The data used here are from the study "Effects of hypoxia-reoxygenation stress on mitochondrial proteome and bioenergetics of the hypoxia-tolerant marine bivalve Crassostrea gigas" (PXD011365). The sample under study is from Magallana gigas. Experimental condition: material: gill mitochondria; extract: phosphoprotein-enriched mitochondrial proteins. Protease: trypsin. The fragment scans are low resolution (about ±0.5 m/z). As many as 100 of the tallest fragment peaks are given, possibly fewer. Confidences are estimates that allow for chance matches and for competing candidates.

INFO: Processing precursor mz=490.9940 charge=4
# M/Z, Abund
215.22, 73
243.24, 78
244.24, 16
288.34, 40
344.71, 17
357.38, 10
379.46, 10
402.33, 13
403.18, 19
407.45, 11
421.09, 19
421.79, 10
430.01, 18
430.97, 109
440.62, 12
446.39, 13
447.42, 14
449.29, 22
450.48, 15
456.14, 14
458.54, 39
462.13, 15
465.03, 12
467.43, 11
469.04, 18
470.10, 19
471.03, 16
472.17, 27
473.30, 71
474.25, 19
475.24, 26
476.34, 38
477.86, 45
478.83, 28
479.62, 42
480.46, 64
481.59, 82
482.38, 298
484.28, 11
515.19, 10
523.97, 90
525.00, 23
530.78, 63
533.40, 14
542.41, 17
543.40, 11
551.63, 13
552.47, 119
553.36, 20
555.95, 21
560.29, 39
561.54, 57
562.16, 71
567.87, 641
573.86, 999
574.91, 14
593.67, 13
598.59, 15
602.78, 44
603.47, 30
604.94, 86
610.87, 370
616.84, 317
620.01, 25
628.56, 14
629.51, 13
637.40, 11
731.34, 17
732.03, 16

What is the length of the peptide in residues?
The peptide has 19 residues.

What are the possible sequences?
LEEKEQTGSVGDKGSSPGR
Reliability: 99%

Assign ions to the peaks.
b2 at 243.24, y9++ at 430.97, y10++ at 480.46, y11++ at 523.97, y12++ at 552.47, y6 at 560.29, y17+++ at 573.86, y13++ at 602.78, y18+++ at 616.84